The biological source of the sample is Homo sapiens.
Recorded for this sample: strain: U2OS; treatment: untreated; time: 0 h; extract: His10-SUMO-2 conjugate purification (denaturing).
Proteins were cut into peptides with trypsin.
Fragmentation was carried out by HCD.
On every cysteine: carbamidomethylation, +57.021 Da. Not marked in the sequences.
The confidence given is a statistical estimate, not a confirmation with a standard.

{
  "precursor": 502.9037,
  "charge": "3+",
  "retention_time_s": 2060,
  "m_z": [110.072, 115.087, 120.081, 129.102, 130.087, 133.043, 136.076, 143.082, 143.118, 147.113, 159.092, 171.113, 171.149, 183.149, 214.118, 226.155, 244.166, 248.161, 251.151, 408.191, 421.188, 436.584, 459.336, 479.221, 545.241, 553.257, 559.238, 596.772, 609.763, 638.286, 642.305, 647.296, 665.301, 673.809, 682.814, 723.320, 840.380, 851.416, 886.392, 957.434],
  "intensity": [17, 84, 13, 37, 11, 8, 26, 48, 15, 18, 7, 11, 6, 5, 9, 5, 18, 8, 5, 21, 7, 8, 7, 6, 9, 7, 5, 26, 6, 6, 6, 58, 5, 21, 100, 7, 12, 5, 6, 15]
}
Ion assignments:
682.81: y11^2
115.09: a1
647.30: y10^2
143.08: b1
129.10: y1-H2O
596.77: y9^2
673.81: y11-H2O^2
408.19: y3
147.11: y1
110.07: imm. H
120.08: imm. F
130.09: y1-NH3
214.12: b2
248.16: y2
133.04: imm. C(cam)
553.26: y8^2
638.29: y10-H2O^2
642.31: y5
Proposed sequence: (carb)-VATSFRCPHCTK (confidence 99%)
Modified residues: carbamylation on the N-terminus; Theoretical neutral mass: 1505.6868 Da; Precursor error: +1.7 ppm; Bond coverage: 8 of 11; Protein's organism: Homo sapiens; Neutral mass: 1505.689 Da